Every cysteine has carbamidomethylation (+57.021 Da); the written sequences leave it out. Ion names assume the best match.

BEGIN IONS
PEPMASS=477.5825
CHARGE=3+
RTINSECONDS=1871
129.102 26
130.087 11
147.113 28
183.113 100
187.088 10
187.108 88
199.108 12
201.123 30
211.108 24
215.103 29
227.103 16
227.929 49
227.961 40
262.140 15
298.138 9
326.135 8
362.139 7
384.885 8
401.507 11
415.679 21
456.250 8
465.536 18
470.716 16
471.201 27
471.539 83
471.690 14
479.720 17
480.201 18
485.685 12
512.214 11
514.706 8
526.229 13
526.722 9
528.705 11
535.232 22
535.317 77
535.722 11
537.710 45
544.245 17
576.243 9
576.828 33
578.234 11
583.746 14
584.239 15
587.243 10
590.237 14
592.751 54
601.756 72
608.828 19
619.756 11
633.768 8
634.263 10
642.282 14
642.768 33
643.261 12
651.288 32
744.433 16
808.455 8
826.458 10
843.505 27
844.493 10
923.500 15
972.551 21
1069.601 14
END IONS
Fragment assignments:
- y_1-18, 129.102
- y_1-17, 130.087
- y_1, 147.113
- a_2, 187.108
- b_2, 215.103
- y_2, 262.140
- b_3-64, 298.138
- b_3, 362.139
- precursor-64^3, 456.250
- b_8-17^2, 470.716
- y_10^2, 608.828
- y_6, 744.433
- y_7, 843.505
- y_8, 972.551
- y_9, 1069.601
Match: DVM[+15.9949]PEVNRVLDK
Reliability: high, 99%
Close rivals: nothing close
Mods: oxidation on M3; Mass error: +1.5 ppm; Explained intensity: 23%; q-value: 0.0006; Order taken from the database: D1-V2, N7-L10

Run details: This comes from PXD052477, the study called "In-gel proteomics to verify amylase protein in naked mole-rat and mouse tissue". The study's record names Mus musculus and Heterocephalus glaber. Experimental condition: extract: in-gel tryptic digest. Proteins were cut into peptides with trypsin. Instrument: Orbitrap Exploris 480; fragmentation: HCD.